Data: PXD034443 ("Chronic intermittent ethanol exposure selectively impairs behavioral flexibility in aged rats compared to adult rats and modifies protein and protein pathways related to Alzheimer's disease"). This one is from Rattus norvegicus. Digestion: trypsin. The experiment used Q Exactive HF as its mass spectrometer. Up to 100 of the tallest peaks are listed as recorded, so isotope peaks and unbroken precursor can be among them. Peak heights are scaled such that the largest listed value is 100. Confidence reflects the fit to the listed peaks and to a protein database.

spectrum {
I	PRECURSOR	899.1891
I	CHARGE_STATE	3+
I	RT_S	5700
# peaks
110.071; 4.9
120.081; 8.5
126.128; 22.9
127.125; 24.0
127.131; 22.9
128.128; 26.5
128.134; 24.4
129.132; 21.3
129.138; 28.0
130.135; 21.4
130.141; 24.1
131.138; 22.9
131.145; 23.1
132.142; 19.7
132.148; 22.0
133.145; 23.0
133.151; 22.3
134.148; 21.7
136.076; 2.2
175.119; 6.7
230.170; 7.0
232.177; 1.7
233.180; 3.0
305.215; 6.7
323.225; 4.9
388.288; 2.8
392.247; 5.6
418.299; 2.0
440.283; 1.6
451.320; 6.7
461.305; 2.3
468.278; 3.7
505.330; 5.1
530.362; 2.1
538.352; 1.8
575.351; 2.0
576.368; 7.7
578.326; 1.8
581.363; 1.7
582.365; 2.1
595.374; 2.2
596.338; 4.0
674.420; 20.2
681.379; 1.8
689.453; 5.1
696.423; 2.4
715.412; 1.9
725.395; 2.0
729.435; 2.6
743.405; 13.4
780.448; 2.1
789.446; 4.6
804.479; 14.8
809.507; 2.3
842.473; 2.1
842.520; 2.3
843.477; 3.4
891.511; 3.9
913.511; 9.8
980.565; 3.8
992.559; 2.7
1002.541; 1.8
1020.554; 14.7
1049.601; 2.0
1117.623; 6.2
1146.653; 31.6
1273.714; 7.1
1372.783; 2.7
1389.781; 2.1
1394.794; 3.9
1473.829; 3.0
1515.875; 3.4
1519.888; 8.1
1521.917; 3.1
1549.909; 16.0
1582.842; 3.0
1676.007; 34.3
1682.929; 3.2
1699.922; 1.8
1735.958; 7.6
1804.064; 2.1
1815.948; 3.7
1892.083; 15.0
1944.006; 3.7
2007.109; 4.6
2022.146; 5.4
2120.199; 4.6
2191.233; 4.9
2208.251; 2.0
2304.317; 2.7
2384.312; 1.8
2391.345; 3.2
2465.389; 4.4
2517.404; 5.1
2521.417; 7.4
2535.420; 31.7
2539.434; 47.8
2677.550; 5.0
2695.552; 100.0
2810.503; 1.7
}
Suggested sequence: [TMTpro]-SIALDSEPK[TMTpro]PFIDVSVITR
Probability: 99%
Mods: a TMTpro tag on the N-terminus and a TMTpro tag on K9
Precursor error: +0.1 ppm
Intensity explained: 72%
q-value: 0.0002
Species: Rattus norvegicus
Observed mass: 2694.545 Da
Order not shown by the fragments: P8-K9, F11-I12, V16-T18
Labelled peaks: imm F at 120.081; reporter ion at 126.128; reporter ion at 127.125; reporter ion at 127.131; reporter ion at 128.128; reporter ion at 128.134; reporter ion at 129.132; reporter ion at 129.138; reporter ion at 130.135; reporter ion at 130.141; reporter ion at 131.138; reporter ion at 131.145; reporter ion at 132.142; reporter ion at 132.148; reporter ion at 133.145; reporter ion at 133.151; reporter ion at 134.148; y1 at 175.119; intact tag at 305.215; b1 at 392.247; b2 at 505.330; y5 at 575.351; b3 at 576.368; y6 at 674.420; b4 at 689.453; y7 at 789.446; b5 at 804.479; b6 at 891.511; a7 at 992.559; b7-H2O at 1002.541; b7 at 1020.554; y9 at 1049.601; y10 at 1146.653; a9 at 1521.917; b9 at 1549.909; y12 at 1676.007; y14 at 1892.083; y15 at 2007.109; b13 at 2022.146; y16 at 2120.199; y17 at 2191.233; b15 at 2208.251; y18 at 2304.317; prec at 2695.552